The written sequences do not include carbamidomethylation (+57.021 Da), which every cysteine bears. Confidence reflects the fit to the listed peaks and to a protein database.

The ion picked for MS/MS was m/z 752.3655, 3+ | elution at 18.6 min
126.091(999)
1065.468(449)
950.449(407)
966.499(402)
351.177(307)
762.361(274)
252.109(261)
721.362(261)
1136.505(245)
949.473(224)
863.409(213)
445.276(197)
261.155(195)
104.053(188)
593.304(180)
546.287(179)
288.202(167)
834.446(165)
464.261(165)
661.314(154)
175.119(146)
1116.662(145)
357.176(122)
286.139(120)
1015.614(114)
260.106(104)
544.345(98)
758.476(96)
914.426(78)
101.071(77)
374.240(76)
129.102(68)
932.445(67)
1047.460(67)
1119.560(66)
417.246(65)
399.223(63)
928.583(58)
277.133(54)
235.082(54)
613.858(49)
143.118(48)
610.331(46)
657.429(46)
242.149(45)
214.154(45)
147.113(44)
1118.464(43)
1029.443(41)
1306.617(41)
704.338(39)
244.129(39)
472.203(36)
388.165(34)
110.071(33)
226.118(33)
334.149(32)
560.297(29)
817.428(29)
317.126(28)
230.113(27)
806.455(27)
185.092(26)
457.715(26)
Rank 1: NHVLEQLDK(+42.01)ADSTTDEEIR, very strong
Modifications: acetylation on K9
Formula: C93H151N27O38
Monoisotopic mass: 2254.0713 Da
Precursor mass error: +1.5 ppm
Backbone bonds with an ion: 17 of 18
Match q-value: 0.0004
Protein: Oxidoreductase (SCO3092, Q8CJX7)
Residues: 115-133
Stretches of unproven order: N1-H2
Ion assignments:
126.091(999) = immonium K(ac)-NH3
1065.468(449) = y9
950.449(407) = y8
966.499(402) = unknown
351.177(307) = b3
762.361(274) = y6
252.109(261) = b2
721.362(261) = b6
1136.505(245) = y10
949.473(224) = b8
863.409(213) = y7
445.276(197) = unknown
261.155(195) = unknown
104.053(188) = unknown
593.304(180) = b5
546.287(179) = y4
288.202(167) = y2
834.446(165) = b7
464.261(165) = b4
661.314(154) = y5
175.119(146) = y1
1116.662(145) = unknown
357.176(122) = internal-QLD
286.139(120) = internal-DK(+42.01)
1015.614(114) = unknown
260.106(104) = unknown
544.345(98) = unknown
758.476(96) = unknown
914.426(78) = unknown
101.071(77) = immonium Q
374.240(76) = unknown
129.102(68) = unknown
932.445(67) = b8-NH3
1047.460(67) = y9-H2O
1119.560(66) = unknown
417.246(65) = y3
399.223(63) = internal-LDK(+42.01)
928.583(58) = unknown
277.133(54) = unknown
235.082(54) = b2-NH3
613.858(49) = unknown
143.118(48) = immonium K(ac)
610.331(46) = unknown
657.429(46) = unknown
242.149(45) = internal-QL
214.154(45) = internal-QL-CO
147.113(44) = unknown
1118.464(43) = unknown
1029.443(41) = unknown
1306.617(41) = y11
704.338(39) = b6-NH3
244.129(39) = unknown
472.203(36) = internal-DK(+42.01)AD
388.165(34) = unknown
110.071(33) = immonium H
226.118(33) = unknown
334.149(32) = b3-NH3
560.297(29) = b9++
817.428(29) = unknown
317.126(28) = unknown
230.113(27) = unknown
806.455(27) = a7
185.092(26) = unknown
457.715(26) = unknown

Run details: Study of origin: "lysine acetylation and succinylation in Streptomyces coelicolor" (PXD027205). Species: Streptomyces coelicolor. Sample conditions: strain: M145; material: mycelium cells; medium: TSB with 50 mM glucose; time: log phase, 2 days. Protein cleavage by trypsin. Which instrument and fragmentation? Q Exactive HF-X and HCD.